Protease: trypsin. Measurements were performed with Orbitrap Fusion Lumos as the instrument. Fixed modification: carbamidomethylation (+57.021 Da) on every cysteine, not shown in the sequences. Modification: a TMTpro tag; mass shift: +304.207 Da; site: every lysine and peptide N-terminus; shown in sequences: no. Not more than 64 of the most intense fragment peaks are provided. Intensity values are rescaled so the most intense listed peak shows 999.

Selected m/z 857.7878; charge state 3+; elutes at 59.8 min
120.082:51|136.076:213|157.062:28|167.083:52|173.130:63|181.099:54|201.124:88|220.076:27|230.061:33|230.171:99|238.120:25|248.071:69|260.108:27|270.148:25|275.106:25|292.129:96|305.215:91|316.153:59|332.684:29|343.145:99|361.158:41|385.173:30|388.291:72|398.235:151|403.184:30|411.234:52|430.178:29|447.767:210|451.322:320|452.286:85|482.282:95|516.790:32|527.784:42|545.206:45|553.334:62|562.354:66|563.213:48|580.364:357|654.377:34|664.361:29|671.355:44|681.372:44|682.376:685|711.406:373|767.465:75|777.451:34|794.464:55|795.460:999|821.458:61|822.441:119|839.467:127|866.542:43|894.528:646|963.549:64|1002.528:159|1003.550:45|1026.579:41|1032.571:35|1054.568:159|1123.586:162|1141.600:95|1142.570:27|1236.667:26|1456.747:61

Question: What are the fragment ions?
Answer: imm. F = 120.082; imm. Y = 136.076; int SL-CO = 173.130; int SL = 201.124; int CS-CO = 220.076; int CS-H2O = 230.061; int CS = 248.071; int VC = 260.108; int YQ = 292.129; tag ion = 305.215; int LSD = 316.153; int CSL-H2O = 343.145; int CSL = 361.158; int SLSD = 403.184; y4-H2O^2 = 411.234; y1 = 451.322; b1 = 452.286; b2 = 553.334; y2-H2O = 562.354; y2 = 580.364; a3 = 654.377; b3-H2O = 664.361; b3 = 682.376; y3 = 711.406; a4 = 767.465; b4-H2O = 777.451; b4 = 795.460; y4-H2O = 821.458; y4-NH3 = 822.441; y4 = 839.467; b5 = 894.528; y5 = 1002.528; b6 = 1054.568; b7-H2O = 1123.586; b7 = 1141.600; b8-H2O = 1236.667; b10 = 1456.747

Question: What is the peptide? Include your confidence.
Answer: FTELVCSLSDIYQMEK
Posterior probability: 0.99

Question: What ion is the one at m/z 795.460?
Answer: m/z 795.460 is labelled b4, which refers to the first 4 residues (FTEL), charge 1+.

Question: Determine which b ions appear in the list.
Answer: b1, b2, b3, b4, b5, b6, b7 and b10.

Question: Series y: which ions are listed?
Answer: y1, y2, y3, y4 and y5.